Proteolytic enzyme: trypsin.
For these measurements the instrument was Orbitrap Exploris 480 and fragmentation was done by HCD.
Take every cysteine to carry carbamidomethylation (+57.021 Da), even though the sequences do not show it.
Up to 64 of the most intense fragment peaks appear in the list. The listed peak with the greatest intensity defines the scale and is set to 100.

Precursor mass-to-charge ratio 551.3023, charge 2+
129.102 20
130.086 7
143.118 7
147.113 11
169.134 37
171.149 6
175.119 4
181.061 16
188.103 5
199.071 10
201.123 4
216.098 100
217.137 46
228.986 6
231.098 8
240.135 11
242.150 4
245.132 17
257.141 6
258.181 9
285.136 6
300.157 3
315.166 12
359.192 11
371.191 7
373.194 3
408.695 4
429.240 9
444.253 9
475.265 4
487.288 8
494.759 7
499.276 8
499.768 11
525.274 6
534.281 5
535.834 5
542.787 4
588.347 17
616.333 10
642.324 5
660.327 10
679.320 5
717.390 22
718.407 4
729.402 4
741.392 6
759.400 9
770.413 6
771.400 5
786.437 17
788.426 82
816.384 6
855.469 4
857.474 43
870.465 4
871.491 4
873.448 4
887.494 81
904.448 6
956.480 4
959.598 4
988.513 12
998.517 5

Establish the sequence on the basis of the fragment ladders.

Precursor m/z 551.3023 at 2+ works out to 1100.590 Da neutral mass.

We read the y series from the C-terminus, starting from water plus a proton (19.018):
y1 147.113: +128.095 = K
y3 359.192: +212.079 = possibly D + P
y4 487.288: +128.096 = K
y5 616.333: +129.045 = E
y7 786.437: +170.104 = possibly A + V, or G + L/I
y8 857.474: +71.037 = A
y9 988.513: +131.039 = M
Gap from the last y ion to MH+: 113.08 = L/I

b ions, from the N-terminus, starting at a proton (1.007):
b2 245.132: +244.125 = possibly F + P, or L/I + M
b ion 373.194: +128.062 = possibly Q, or A + G

From b 373.194, y 786.437 and the neutral mass: 57.03 = G
From b 373.194, y 616.333 and the neutral mass: 113.08 = L/I

Partial sequence: LMAGLEK[gap 212.079]K. L stands for leucine or isoleucine, which have the same mass.

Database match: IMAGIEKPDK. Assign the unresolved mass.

212.079 Da is PD, whose residues add up to 212.080.
Calculated mass 1100.590 Da; observed 1100.590 Da.

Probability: 99%
Marked peaks:
m/z 129.102: y1-H2O
m/z 130.086: y1-NH3
m/z 147.113: y1
m/z 217.137: a2
m/z 242.150: internal AGI
m/z 245.132: b2
m/z 300.157: y5-NH3++
m/z 359.192: y3
m/z 371.191: internal AGIE
m/z 373.194: b4
m/z 429.240: y8++
m/z 487.288: y4
m/z 494.759: y9++
m/z 542.787: p-NH3++
m/z 616.333: y5
m/z 786.437: y7
m/z 857.474: y8
m/z 988.513: y9